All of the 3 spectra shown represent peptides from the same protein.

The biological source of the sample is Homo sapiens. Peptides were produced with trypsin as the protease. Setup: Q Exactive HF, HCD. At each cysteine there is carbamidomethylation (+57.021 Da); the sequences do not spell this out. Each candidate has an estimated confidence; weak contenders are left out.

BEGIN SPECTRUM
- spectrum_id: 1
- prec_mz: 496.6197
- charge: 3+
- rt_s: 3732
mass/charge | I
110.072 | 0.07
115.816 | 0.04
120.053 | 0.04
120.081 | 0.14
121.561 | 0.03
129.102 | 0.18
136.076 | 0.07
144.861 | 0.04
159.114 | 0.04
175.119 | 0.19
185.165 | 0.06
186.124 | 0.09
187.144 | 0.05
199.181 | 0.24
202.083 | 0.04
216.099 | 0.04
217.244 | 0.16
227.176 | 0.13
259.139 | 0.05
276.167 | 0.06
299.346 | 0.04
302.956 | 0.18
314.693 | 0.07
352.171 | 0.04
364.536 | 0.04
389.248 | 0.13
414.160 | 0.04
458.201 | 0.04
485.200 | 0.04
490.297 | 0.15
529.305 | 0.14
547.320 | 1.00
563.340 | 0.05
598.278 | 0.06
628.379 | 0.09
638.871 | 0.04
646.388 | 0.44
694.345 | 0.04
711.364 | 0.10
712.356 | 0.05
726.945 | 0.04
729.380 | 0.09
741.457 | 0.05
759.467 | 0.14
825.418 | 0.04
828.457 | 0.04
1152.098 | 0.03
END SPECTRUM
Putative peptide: ILATNSELVGTLTR
Estimated confidence: 99%
Fragment ions:
175.119: y1
186.124: y3-H2O(2+)
199.181: a2
202.083: int NS
216.099: int TN
227.176: b2
259.139: y2-NH3
276.167: y2
314.693: y6-H2O(2+)
389.248: y3
490.297: y4
529.305: y5-H2O
547.320: y5
628.379: y6-H2O
646.388: y6
711.364: b7-H2O
712.356: b7-NH3
729.380: b7
741.457: y7-H2O
759.467: y7

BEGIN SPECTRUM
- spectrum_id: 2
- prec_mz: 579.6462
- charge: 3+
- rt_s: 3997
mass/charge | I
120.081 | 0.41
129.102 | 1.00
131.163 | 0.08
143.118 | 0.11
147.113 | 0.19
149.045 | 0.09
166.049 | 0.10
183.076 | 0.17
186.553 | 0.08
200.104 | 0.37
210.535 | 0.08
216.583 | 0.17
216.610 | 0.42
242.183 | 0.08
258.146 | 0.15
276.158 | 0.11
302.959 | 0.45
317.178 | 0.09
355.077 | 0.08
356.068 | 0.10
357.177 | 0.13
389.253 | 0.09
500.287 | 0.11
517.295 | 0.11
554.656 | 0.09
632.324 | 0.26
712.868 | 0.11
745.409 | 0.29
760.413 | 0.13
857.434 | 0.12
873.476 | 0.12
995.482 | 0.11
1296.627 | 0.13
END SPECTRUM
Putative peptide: AQLKFFEQLDQIEK
Estimated confidence: 99%
Fragment ions:
120.081: imm(F)
129.102: y1-H2O
147.113: y1
183.076: b2-NH3
200.104: b2
258.146: y2-H2O
276.158: y2
357.177: int QLD
389.253: int LKF
517.295: y4
632.324: y5
712.868: y11(2+)
745.409: y6
760.413: y12-H2O(2+)
873.476: y7
1296.627: y10

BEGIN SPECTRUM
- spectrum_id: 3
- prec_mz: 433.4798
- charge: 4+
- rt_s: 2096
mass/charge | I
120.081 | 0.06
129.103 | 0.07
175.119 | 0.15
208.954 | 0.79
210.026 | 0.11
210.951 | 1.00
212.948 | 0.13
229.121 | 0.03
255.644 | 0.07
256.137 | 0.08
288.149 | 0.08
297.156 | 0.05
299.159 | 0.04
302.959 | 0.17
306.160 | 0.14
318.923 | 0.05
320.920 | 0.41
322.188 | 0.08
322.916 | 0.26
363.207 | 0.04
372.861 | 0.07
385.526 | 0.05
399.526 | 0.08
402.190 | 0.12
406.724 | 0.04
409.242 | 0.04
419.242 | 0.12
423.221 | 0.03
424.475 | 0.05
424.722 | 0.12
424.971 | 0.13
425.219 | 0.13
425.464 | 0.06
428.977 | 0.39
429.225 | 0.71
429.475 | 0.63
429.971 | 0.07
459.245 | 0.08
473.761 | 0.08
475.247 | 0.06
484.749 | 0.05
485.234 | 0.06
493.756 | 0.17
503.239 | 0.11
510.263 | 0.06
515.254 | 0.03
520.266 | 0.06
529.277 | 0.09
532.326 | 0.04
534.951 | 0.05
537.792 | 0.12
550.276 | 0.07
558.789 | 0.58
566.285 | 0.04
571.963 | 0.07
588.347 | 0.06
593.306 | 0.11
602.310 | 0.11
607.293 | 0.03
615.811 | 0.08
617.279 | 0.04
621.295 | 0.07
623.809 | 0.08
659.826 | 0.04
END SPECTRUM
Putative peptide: QRKDEQEREILMR
Estimated confidence: 99%
Fragment ions:
175.119: y1
255.644: b4-H2O(2+)
256.137: b4-NH3(2+)
306.160: y2
322.188: y5-H2O(2+)
409.242: y6(2+)
419.242: y3
428.977: prec-H2O(4+)
429.225: prec-NH3(4+)
429.475: prec-NH3(4+)+i
473.761: y7(2+)
529.277: y8-NH3(2+)
532.326: y4
534.951: y12(3+)
537.792: y8(2+)
593.306: y9-H2O(2+)
602.310: y9(2+)
659.826: y10(2+)
Probable co-eluting peptide: RMNTNPSRGPYHFR (4+, m/z 433.97): b2 288.149, b3 402.190, y3 459.245, b4 503.239, b5 617.279

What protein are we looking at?
Transcription initiation factor TFIID subunit 4 (TAF4, O00268).

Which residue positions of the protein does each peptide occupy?
ILATNSELVGTLTR (852-865), AQLKFFEQLDQIEK (942-955), QRKDEQEREILMR (956-968).

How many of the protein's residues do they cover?
41/1085 residues (4%).